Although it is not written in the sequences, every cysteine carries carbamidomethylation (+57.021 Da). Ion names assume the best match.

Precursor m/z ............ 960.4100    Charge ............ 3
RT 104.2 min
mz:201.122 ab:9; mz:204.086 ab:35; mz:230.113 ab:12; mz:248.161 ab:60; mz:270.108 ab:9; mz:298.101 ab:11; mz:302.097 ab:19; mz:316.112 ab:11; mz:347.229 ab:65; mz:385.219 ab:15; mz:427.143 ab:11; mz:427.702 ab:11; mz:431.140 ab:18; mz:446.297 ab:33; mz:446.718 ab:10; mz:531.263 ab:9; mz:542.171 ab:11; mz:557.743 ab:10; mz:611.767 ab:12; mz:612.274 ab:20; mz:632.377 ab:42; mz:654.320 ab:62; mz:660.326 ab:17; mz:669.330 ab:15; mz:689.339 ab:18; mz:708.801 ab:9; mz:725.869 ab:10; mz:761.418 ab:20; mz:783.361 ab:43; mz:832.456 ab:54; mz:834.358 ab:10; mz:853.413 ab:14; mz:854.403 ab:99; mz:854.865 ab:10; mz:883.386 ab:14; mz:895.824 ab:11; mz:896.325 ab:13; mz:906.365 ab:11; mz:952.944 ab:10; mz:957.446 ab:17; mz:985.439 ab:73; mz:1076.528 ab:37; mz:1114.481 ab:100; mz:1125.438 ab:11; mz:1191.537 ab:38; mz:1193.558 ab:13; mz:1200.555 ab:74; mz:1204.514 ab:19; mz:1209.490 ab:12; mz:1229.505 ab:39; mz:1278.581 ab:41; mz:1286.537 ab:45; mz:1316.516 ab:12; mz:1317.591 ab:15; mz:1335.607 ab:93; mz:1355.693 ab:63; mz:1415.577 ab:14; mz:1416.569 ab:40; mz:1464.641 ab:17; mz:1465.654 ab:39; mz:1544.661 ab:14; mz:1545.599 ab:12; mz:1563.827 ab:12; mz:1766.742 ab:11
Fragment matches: y2 = 248.16, y3 = 347.23, y4 = 446.30, y5 = 632.38, y6 = 761.42, y7 = 832.46, y9 = 1076.53, y10 = 1191.54, y11 = 1278.58, y12 = 1335.61, y13 = 1464.64, y16^2 = 883.39, b3 = 385.22, b6 = 654.32, b7 = 783.36, b8 = 854.40, b8^2 = 427.70, b9 = 985.44, b10 = 1114.48, b10^2 = 557.74, b11 = 1229.51, b12 = 1286.54, b13 = 1415.58, b24^2 = 1316.52, y12-H2O = 1317.59, a2 = 201.12, a9 = 957.45, int GPD = 270.11, int DEA-H2O = 298.10, int EDG = 302.10, int DEA = 316.11, int EDGE = 431.14
Likeliest peptide: VERGPDEAMEDGEEGSDDEAEWVVTK - 99%
Modifications: none; Molecular formula: C118H179N31O51S; Precursor mass error: -0.2 ppm; Share of listed intensity explained: 66%; Protein match: EH domain-containing protein 2 (EHD2, Q9NZN4); Location: 423-448; Residues the ladder does not order: V1-R3, G4-D6, D18-E19, T25-K26

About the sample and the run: Sampled organism(s): Homo sapiens. Sample conditions: material: saphenous vein tissue; clinical group: normal saphenous vein; extract: 4 M guanidine hydrochloride extract. The experiment used HCD for fragmentation.